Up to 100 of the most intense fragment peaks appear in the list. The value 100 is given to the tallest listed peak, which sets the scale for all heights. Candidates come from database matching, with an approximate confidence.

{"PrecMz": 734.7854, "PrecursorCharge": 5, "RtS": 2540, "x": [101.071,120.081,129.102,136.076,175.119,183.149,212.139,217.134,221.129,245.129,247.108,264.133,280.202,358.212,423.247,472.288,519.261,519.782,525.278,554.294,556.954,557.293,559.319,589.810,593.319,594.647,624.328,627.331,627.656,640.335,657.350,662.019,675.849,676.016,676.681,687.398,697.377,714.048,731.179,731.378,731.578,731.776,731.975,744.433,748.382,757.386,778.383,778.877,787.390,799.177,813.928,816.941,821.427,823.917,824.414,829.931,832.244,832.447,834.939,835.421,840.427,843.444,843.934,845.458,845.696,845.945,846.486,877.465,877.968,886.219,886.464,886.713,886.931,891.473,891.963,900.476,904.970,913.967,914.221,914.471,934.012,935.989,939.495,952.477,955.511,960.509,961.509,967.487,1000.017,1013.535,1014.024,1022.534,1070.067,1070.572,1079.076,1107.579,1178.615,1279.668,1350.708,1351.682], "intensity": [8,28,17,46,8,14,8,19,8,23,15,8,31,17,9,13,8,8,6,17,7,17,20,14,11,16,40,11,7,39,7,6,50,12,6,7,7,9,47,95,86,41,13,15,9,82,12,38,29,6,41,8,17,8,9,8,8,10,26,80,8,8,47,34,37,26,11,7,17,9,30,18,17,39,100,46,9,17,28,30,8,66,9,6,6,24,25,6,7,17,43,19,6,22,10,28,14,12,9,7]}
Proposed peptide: QYDAIRDGARPTGTAILPFLYATAFDTGKSPVTR 0.90
PTMs: none
Chemical formula: C165H257N45O50
Theoretical neutral mass: 3668.8951 Da
Precursor mass error: -1.2 ppm
Intensity explained: 68%
Bond coverage: 15 of 33
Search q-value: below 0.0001
Source protein: Glycosyl transferase family 51 (Amuc_2122, B2UPQ3)
Species: Akkermansia muciniphila
Neutral mass: 3668.891 Da
Order taken from the database: Q1-A15, P18-F19, G28-K29, P31-T33
Assignments:
ion	m/z
a1	101.071
immonium F	120.081
immonium Y	136.076
y1	175.119
int(PF-CO)	217.134
int(PF)	245.129
a2	264.133
y3-NH3	358.212
y8 2+	423.247
y4	472.288
y10 2+	554.294
y5	559.319
y11 2+	589.810
y17 3+	624.328
y12 2+	640.335
y18 3+	662.019
y13 2+	675.849
prec-H2O 5+	731.179
prec-NH3 5+	731.378
prec-NH3 5+ M+1	731.578
prec-NH3 5+ M+2	731.776
prec-NH3 5+ M+3	731.975
y7	744.433
y14-H2O 2+	748.382
y14 2+	757.386
b15-H2O 2+	778.383
b15-NH3 2+	778.877
b15 2+	787.390
y15 2+	813.928
b16-NH3 2+	835.421
b16 2+	843.934
b17-H2O 2+	891.473
b17-NH3 2+	891.963
b17 2+	900.476
y17 2+	935.989
y9	960.509
y9 M+1	961.509
b19-H2O 2+	1013.535
b19-NH3 2+	1014.024
b19 2+	1022.534
b20-H2O 2+	1070.067
b20-NH3 2+	1070.572
b20 2+	1079.076
y10	1107.579
y11	1178.615
y12	1279.668
y13	1350.708

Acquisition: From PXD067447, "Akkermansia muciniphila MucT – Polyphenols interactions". Biological source: Akkermansia muciniphila ATCC BAA-835. Experimental condition: strain: MucT (ATCC BAA-835); material: cells; medium: basal medium; treatment: vehicle control; time: 21 h. Peptides were generated by digestion with trypsin. Peptides were fragmented with HCD and the spectra were recorded on Orbitrap Exploris 480.